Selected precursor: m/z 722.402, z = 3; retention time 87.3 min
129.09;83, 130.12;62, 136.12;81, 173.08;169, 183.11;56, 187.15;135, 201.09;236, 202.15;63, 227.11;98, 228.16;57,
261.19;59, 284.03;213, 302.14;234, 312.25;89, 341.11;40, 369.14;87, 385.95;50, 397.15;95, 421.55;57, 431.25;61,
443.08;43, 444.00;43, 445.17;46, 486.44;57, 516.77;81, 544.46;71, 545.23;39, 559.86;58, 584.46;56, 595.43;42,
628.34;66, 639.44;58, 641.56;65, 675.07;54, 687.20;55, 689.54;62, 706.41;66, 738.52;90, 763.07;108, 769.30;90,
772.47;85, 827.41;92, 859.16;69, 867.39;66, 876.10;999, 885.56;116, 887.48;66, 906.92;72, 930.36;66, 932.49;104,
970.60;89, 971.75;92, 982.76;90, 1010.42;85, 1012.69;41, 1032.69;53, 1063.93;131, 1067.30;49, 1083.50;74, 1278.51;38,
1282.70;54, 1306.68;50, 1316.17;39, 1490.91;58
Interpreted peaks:
y2 +NK: 261.19
y4 +AL: 445.17
y9: 970.60
y10 +L: 1083.50
y12 +AQ: 1282.70
y13^2+ +E: 706.41
y14^2+ +I: 763.07
y15^2+ +E: 827.41
y16^2+ +P: 876.10
y16^3+: 584.46
y17^2+ +L: 932.49
b2 +AE: 201.09
b3 +T: 302.14
b19^2+: 1010.42
y1-18: 129.09
b2-18: 183.11
b3-18: 284.03
b4-18: 397.15
b17-18^2+: 887.48
a2: 173.08
Candidates, best first: {"AETLPEIEAQLAQRVAALNK": 0.99}
Modified residues: none
Elemental formula: C94H161N27O31
Calculated mass: 2164.1852 Da
Matched intensity: 50%
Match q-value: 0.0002
Protein match: Liprin-alpha-3 (Ppfia3, P60469)
Protein positions: 368-387
Species: Mus musculus
Observed mass: 2164.184 Da
Order not fixed by the main ion series: A1-E2, A9-Q10, A12-A16, A17-L18

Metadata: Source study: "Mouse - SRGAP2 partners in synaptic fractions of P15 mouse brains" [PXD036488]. Species of origin: Mus musculus. Recorded for this sample: strain: Swiss; material: brain synaptic membrane fraction; time: postnatal day 15; extract: co-immunoprecipitation, on-bead tryptic digest. Cleavage enzyme: trypsin. MS/MS on Orbitrap Fusion, fragmentation by HCD. Fragment m/z values are accurate only to about 0.5.